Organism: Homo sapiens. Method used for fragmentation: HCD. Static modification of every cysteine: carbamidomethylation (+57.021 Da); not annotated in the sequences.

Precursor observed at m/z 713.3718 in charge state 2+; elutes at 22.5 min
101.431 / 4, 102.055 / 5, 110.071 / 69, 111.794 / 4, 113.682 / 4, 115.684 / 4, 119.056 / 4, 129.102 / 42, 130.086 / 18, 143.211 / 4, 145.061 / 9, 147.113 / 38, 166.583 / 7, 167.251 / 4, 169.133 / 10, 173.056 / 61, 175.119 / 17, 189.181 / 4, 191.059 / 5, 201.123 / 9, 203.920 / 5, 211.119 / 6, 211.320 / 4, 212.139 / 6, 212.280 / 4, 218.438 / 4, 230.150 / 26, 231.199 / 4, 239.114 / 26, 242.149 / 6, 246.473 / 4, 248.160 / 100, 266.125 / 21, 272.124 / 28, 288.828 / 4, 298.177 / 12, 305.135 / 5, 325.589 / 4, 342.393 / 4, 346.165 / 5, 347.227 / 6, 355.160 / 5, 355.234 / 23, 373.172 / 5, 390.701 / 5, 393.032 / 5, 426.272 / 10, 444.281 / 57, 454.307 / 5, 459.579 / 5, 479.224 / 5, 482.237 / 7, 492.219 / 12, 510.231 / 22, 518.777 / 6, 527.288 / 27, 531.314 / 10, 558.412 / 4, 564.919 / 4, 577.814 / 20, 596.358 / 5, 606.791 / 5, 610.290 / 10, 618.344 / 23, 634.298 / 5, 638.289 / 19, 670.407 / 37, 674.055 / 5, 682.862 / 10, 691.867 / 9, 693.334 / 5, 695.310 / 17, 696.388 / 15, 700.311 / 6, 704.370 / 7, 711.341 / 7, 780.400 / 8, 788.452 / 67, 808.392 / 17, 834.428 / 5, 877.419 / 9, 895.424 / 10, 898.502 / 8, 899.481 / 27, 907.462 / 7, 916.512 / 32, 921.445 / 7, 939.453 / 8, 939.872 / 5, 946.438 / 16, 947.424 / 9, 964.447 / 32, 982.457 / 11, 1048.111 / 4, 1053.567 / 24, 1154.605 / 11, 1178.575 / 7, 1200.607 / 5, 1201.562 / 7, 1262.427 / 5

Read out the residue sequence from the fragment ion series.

The precursor's neutral mass is 1424.729 Da, given m/z 713.3718 and charge 2+.

Take water plus a proton (19.018) as the start and read the y series from the C-terminus:
y1 147.113: +128.095 = K
y2 248.160: +101.047 = T
y3 347.227: +99.067 = V
y4 444.281: +97.054 = P
y5 531.314: +87.033 = S
y6 618.344: +87.030 = S
y8 788.452: +170.108 = a gap that could be A + V, or G + L/I
y9 916.512: +128.060 = Q
y10 1053.567: +137.055 = H
y11 1154.605: +101.038 = T
Last y ion to whole peptide (MH+): 271.13 = a gap that could be D + R

In the b series, reading runs from the N-terminus and begins at a proton (1.007):
b(n) 173.056: +172.049 = a gap that could be D + G
b(n) 272.124: +99.068 = V
b(n) 373.172: +101.048 = T
b(n) 510.231: +137.059 = H
b(n) 638.289: +128.058 = Q
b(n) 695.310: +57.021 = G
b(n) 808.392: +113.082 = L/I
b(n) 895.424: +87.032 = S
b(n) 982.457: +87.033 = S
b(n) 1178.575: +196.118 = a gap that could be P + V
From the last b ion to the whole peptide (MH+, less water): 229.15 = a gap that could be K + T

The steps fix (172.049 Da)VTHQGLSSPVTK, where a mass stands for residues that they leave open. I and L are not distinguished.

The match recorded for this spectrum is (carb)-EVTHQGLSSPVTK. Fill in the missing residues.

(carb)-E accounts for the 172.049 gap (calc. 172.048).
The whole peptide comes to 1424.726 Da, against 1424.729 measured.

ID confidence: very high
Assignments: 147.113 y(1); 248.160 y(2); 347.227 y(3); 444.281 y(4); 531.314 y(5); 618.344 y(6); 788.452 y(8); 916.512 y(9); 1053.567 y(10); 527.288 y(10)²⁺; 1154.605 y(11); 577.814 y(11)²⁺; 173.056 b(1); 272.124 b(2); 373.172 b(3); 510.231 b(4); 638.289 b(5); 695.310 b(6); 808.392 b(7); 895.424 b(8); 982.457 b(9); 1178.575 b(11); 129.102 y(1)-H2O; 130.086 y(1)-NH3; 230.150 y(2)-H2O; 426.272 y(4)-H2O; 898.502 y(9)-H2O; 899.481 y(9)-NH3; 518.777 y(10)-NH3²⁺; 355.160 b(3)-H2O; 492.219 b(4)-H2O; 877.419 b(8)-H2O; 964.447 b(9)-H2O; 145.061 a(1); 482.237 a(4); 610.290 a(5); 780.400 a(7); 704.370 precursor-H2O²⁺; 201.123 internal VT; 211.119 internal TH-CO; 239.114 internal TH; 266.125 internal HQ; 298.177 internal PVT; 102.055 imm E; 110.071 imm H